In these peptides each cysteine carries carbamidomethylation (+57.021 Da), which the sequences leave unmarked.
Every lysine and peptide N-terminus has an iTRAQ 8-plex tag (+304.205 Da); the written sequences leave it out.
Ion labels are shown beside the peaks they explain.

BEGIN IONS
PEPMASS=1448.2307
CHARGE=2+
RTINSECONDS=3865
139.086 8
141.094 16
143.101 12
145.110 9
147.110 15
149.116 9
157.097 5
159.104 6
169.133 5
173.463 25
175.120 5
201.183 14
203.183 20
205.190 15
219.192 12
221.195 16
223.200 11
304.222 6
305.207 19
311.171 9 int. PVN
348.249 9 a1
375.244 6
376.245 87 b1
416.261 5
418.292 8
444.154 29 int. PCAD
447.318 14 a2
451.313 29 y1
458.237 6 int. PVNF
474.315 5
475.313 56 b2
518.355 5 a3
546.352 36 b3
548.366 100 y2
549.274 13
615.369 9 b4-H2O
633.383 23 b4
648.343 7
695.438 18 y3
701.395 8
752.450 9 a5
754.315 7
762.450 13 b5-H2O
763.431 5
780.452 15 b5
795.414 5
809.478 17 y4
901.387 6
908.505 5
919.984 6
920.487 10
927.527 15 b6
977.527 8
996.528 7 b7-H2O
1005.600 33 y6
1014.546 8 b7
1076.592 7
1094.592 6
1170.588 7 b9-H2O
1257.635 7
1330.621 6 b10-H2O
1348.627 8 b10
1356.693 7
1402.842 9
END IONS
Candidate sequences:
  AVASFFSSSCVPCADPVNFPK: very high, 99%
Mass error: -3.0 ppm; Share of listed intensity explained: 61%; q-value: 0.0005; Measured neutral mass: 2894.447 Da

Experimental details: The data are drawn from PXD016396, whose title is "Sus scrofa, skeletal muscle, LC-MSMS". The sample was prepared from Sus scrofa domesticus. The sample: run type: fraction series; strain: Duroc x Landrace x Large White crossbred; material: longissimus dorsi skeletal muscle; multiplexed diets: control (1.31% lysine), lysine deficiency (0.83% lysine), lysine rescue, pooled reference; fraction: 10. The digestion used trypsin. Which instrument and fragmentation? Orbitrap Fusion and HCD.